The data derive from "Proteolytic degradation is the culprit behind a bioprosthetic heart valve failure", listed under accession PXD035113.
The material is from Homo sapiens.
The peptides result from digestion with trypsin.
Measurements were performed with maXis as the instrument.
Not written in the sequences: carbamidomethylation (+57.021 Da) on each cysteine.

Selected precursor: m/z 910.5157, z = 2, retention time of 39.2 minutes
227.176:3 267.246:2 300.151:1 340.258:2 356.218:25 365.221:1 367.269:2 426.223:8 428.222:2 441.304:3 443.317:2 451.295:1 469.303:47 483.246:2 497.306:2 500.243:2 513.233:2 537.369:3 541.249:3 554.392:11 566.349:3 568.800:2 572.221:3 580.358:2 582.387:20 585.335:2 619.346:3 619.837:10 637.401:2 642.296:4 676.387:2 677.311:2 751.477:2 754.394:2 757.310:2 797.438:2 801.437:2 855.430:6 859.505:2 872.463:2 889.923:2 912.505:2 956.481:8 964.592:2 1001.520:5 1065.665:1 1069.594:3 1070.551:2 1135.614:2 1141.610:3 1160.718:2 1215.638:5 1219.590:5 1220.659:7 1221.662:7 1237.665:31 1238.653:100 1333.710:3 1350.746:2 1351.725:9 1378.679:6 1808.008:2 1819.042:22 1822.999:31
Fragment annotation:
ion	m/z
y_3 +HNR	426.223
y_4 +N(+0.98)	541.249
y_5 +T	642.296
y_9	1070.551
y_10 +A	1141.610
y_11 +P	1238.653
y_11 2+	619.837
y_12 +L	1351.725
y_14 2+ +EL	797.438
b_2 +IL	227.176
b_3 +E	356.218
b_4 +L	469.303
b_5 +L	582.387
b_10	1065.665
y_11-H2O	1220.659
y_12-H2O	1333.710
b_4-H2O	451.295
b_11-H2O	1160.718
a_5	554.392
y_11-H2O iso1	1221.662
Matches: {"ILELLPALTTLTN(+0.98)HNR": 0.90}
Calculated mass: 1819.0203 Da | Intensity explained: 58% | Cleavages seen: 10 of 15 | Observed mass: 1819.017 Da